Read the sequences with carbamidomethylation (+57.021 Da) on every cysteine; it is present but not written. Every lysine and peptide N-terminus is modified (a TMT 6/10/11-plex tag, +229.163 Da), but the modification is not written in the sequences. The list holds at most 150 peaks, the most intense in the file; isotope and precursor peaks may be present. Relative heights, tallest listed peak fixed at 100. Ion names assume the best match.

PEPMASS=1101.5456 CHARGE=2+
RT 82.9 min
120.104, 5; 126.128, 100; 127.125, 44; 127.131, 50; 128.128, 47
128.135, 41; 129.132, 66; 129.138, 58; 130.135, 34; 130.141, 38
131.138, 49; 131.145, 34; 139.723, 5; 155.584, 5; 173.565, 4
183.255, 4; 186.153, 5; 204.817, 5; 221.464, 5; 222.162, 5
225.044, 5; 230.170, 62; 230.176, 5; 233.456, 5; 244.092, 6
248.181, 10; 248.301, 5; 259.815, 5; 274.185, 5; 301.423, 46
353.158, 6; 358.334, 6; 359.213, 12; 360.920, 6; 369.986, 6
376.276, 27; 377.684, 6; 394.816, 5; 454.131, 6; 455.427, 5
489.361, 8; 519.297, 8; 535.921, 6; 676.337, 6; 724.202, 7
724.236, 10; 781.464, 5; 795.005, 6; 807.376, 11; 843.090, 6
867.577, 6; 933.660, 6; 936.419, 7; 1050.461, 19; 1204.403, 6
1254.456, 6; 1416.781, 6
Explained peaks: 126.128 (tag reporter), 129.132 (tag reporter), 230.170 (whole tag), 129.138 (tag reporter), 127.131 (tag reporter), 131.138 (tag reporter), 128.128 (tag reporter), 127.125 (tag reporter), 128.135 (tag reporter), 130.141 (tag reporter), 131.145 (tag reporter), 130.135 (tag reporter), 376.276 (y1), 1050.461 (b7), 359.213 (b1), 807.376 (b5), 489.361 (y2), 519.297 (a3), 936.419 (b6), 676.337 (b4), 781.464 (y4)
Plausible peptides:
1. ESTEMENAWNEYLK (99%)
Modifications: only the fixed ones
Chemical formula: C91[13C]8H150N20[15N]2O32S
Intensity explained: 75%
Bond coverage: 8 of 13
Source protein: Pleckstrin homology domain-containing family A member 7 (Plekha7, Q3UIL6)
Residues: 764-777
Observed mass: 2201.077 Da
Residues whose order the peaks leave open: S2-E4, A8-N10, E11-Y12

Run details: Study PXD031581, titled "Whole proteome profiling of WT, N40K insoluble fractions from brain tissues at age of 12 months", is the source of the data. Organism: Mus musculus. Experimental condition: run type: fraction series; material: hippocampus; time: 12 months of age; extract: RIPA-insoluble fraction (8 M urea, 2% SDS); tmt mix: wild type and N40K transgenic; fraction: 34. Proteins were digested with trypsin. Recorded with HCD fragmentation (instrument: Q Exactive HF).